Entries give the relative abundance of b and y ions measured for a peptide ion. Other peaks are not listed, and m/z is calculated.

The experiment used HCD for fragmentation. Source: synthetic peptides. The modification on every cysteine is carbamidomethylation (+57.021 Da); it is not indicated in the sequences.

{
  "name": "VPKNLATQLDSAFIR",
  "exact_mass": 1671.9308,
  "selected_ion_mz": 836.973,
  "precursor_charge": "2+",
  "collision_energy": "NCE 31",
  "m_z": [175.1190, 197.1284, 288.2030, 325.2234, 435.2714, 439.2664, 483.2926, 506.3085, 552.3504, 593.3406, 623.3875, 708.3675, 724.4352, 738.9121, 787.4385, 821.4516, 852.4938, 949.5101, 965.5778, 1050.5579, 1080.6047, 1121.5950, 1234.6790, 1238.6740, 1348.7219, 1476.8169, 1498.8264, 1573.8696],
  "height": [20, 22, 5, 23, 7, 27, 1, 5, 29, 64, 22, 22, 6, 37, 97, 29, 5, 31, 3, 81, 7, 100, 45, 1, 60, 20, 1, 1],
  "annotation": ["y1", "b2", "y2", "b3", "y3", "b4", "b9++", "y4", "b5", "y5", "b6", "y6", "b7", "y13++", "y14++", "y7", "b8", "y8", "b9", "y9", "b10", "y10", "y11", "b12", "y12", "y13", "b14", "y14"]
}

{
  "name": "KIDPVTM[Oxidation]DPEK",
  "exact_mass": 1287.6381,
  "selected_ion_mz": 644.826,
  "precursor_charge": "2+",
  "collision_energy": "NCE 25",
  "m_z": [147.1128, 242.1863, 276.1554, 357.2133, 373.2082, 454.2660, 466.7233, 488.2351, 507.2522, 524.2368, 553.3344, 580.7788, 635.2705, 654.3821, 736.3182, 801.4175, 835.3866, 916.4445, 932.4393, 1013.4972, 1047.4663, 1142.5398, 1160.5504],
  "height": [9, 16, 2, 100, 69, 1, 7, 3, 1, 7, 4, 1, 3, 1, 7, 2, 2, 40, 87, 1, 43, 6, 19],
  "annotation": ["y1", "b2", "y2", "b3", "y3", "b4", "y8++", "y4", "b9++", "y9++", "b5", "y10++", "y5", "b6", "y6", "b7", "y7", "b8", "y8", "b9", "y9", "b10", "y10"]
}

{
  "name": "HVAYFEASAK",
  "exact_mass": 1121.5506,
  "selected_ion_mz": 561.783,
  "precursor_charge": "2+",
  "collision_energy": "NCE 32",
  "m_z": [147.1128, 218.1499, 237.1346, 305.1819, 376.2191, 505.2617, 618.3035, 747.3461, 815.3934, 886.4305, 985.4989],
  "height": [62, 15, 77, 12, 21, 11, 11, 15, 12, 100, 23],
  "annotation": ["y1", "y2", "b2", "y3", "y4", "y5", "b5", "b6", "y7", "y8", "y9"]
}

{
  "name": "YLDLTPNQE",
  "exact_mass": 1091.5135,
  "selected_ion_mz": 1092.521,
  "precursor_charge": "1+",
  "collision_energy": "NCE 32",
  "m_z": [276.1190, 277.1547, 390.1619, 392.1816, 487.2147, 588.2624],
  "height": [26, 7, 13, 29, 100, 11],
  "annotation": ["y2", "b2", "y3", "b3", "y4", "y5"]
}

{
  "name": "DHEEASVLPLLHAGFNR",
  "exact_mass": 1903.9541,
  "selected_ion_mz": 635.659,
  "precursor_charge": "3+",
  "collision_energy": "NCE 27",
  "m_z": [175.1190, 253.0931, 351.1775, 382.1357, 489.7300, 493.2518, 512.7880, 564.2889, 662.3802, 671.3435, 697.8988, 701.3478, 762.4201, 768.3159, 814.4318, 826.9414, 881.4000, 1024.5687],
  "height": [14, 100, 40, 40, 23, 38, 96, 43, 21, 16, 28, 63, 46, 36, 27, 61, 55, 70],
  "annotation": ["y1", "b2", "y6++", "b3", "b9++", "y4", "y9++", "y5", "y12++", "b12++", "y13++", "y6", "y14++", "b7", "y7", "y15++", "b8", "y9"]
}